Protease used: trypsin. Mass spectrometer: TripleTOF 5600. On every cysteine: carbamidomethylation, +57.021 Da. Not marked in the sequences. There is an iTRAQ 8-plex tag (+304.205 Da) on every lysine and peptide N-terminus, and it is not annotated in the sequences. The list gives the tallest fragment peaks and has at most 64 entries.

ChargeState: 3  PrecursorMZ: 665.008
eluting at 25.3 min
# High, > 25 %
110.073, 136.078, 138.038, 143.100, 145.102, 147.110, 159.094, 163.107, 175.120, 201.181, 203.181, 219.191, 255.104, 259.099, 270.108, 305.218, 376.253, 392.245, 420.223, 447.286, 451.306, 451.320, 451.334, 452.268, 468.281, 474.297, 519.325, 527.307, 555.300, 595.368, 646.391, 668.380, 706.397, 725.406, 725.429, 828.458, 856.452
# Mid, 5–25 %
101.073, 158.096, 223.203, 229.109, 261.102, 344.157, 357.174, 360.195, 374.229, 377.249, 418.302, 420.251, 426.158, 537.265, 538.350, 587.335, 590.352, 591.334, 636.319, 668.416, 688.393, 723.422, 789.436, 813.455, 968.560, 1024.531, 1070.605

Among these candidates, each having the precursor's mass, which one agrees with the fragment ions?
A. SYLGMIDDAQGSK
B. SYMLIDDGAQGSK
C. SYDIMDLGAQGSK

(A)
Series b and y, matched ions: 10 for A, 6 for B and 6 for C.

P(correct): 99%
Fragment matches: 451.320 (y1) | 136.078 (imm Y) | 392.245 (b1) | 725.406 (b4) | 595.368 (y3) | 856.452 (b5) | 555.300 (b2) | 828.458 (a5) | 668.380 (b3) | 527.307 (a2) | 706.397 (y4-NH3) | 1024.531 (y7) | 344.157 (AQGS internal) | 101.073 (imm Q) | 538.350 (y2) | 723.422 (y4)